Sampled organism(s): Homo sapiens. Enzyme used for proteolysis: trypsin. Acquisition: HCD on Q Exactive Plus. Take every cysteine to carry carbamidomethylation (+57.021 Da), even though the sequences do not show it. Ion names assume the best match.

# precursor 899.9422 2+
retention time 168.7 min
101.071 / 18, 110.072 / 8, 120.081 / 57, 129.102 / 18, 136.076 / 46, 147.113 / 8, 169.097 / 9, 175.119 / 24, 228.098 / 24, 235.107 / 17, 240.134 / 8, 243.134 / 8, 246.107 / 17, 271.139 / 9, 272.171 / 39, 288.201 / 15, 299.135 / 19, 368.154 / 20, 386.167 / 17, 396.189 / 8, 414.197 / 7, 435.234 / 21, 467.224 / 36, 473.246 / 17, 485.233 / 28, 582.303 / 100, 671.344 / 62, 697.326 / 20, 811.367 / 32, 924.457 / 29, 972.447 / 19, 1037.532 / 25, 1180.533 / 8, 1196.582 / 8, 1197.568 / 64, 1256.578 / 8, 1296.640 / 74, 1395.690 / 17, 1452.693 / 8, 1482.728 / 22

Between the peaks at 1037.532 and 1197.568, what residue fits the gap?
The gap equals 160.036 and corresponds to cysteine (C) with carbamidomethylation, which has a residue mass of 160.031.

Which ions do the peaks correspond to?
F immonium 120.081, Y immonium 136.076, y1 175.119, b3-H2O 228.098, b3 246.107, y2 272.171, b4-H2O 299.135, b5-H2O 386.167, y3 435.234, b6-H2O 485.233, y4 582.303, y5 697.326, y6 811.367, y7 924.457, y8 1037.532, y9-NH3 1180.533, y9 1197.568, y10 1296.640, y11 1395.690, y12 1482.728

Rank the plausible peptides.
1. SGTASVVCLLNN(+0.98)FYPR, probability 98%

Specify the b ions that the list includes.
b3.